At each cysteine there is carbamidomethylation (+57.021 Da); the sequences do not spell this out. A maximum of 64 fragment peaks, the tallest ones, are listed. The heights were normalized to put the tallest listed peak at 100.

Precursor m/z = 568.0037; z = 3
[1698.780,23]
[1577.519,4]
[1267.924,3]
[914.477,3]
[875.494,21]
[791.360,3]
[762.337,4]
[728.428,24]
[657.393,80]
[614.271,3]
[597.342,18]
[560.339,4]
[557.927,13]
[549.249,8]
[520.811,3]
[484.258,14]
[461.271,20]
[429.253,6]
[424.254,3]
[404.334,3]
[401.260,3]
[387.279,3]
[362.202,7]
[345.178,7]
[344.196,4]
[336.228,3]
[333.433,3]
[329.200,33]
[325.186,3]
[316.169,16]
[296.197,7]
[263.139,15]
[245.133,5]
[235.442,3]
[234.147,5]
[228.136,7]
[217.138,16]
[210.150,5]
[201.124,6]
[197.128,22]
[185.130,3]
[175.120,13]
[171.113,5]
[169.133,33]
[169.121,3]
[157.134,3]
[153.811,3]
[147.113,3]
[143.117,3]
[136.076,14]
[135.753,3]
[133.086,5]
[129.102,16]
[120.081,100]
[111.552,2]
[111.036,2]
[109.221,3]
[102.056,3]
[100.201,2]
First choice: LMAIISVVFAPVVQSK 0.99
PTMs: none; Elemental formula: C80H136N18O20S; Theoretical neutral mass: 1700.9899 Da; Explained intensity: 70%; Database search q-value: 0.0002; Order not fixed by the main ion series: L1-M2, I5-V7, F9-A10
Fragment matches:
m/z 120.081: F immonium
m/z 129.102: y1-H2O
m/z 147.113: y1
m/z 157.134: internal AI-CO
m/z 169.133: internal PV-CO
m/z 185.130: internal AI
m/z 197.128: internal PV
m/z 201.124: internal IS
m/z 217.138: a2
m/z 228.136: internal VQ
m/z 234.147: y2
m/z 245.133: b2
m/z 296.197: internal PVV
m/z 316.169: b3
m/z 329.200: y6²⁺
m/z 344.196: y3-H2O
m/z 345.178: y3-NH3
m/z 362.202: y3
m/z 401.260: a4
m/z 424.254: internal PVVQ
m/z 429.253: b4
m/z 461.271: y4
m/z 560.339: y5
m/z 657.393: y6
m/z 728.428: b7
m/z 875.494: y8

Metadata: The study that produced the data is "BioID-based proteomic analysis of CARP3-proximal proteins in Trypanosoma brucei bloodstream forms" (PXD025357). Organism: Trypanosoma brucei. Sample details: material: cells; time: bloodstream form. Enzymatic digestion was performed using trypsin. Mass spectrometer used: Q Exactive. These are deconvoluted peaks, so an ion of higher charge, the precursor included, can appear at its 1+ m/z.